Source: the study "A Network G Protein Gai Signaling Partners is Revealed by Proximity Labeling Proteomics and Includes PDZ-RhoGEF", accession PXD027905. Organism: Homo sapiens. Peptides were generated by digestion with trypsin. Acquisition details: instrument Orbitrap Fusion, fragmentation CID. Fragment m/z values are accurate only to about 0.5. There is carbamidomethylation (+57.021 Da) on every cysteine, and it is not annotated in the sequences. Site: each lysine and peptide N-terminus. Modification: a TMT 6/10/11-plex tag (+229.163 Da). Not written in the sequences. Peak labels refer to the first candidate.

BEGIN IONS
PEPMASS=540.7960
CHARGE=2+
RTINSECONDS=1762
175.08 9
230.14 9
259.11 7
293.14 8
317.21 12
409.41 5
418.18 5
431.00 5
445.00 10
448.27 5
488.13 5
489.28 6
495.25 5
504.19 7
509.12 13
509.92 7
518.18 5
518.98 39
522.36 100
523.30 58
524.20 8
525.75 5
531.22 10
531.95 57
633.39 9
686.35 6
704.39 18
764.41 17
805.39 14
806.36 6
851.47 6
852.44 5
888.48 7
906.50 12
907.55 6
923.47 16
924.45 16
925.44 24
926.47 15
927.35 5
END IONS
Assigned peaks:
* 175.08 = y1 +R
* 764.41 = y7
* 317.21 = b1 +S
* 418.18 = b2 +T
* 704.39 = b5 +TQG
* 805.39 = b6 +T
* 906.50 = b7 +T
* 259.11 = y2-NH3
* 686.35 = b5-H2O
* 888.48 = b7-H2O
* 531.95 = parent-H2O++
* 806.36 = b6 iso1
* 907.55 = b7 iso1
Sequence: STTQGTTR
How sure: 99%
Modified residues: only the fixed ones
Formula: C40[13C]4H78N13[15N]O17
Source protein: Sciellin (SCEL, O95171)
Residues: 18-25
Observed mass: 1079.577 Da
Order not fixed by the main ion series: T3-G5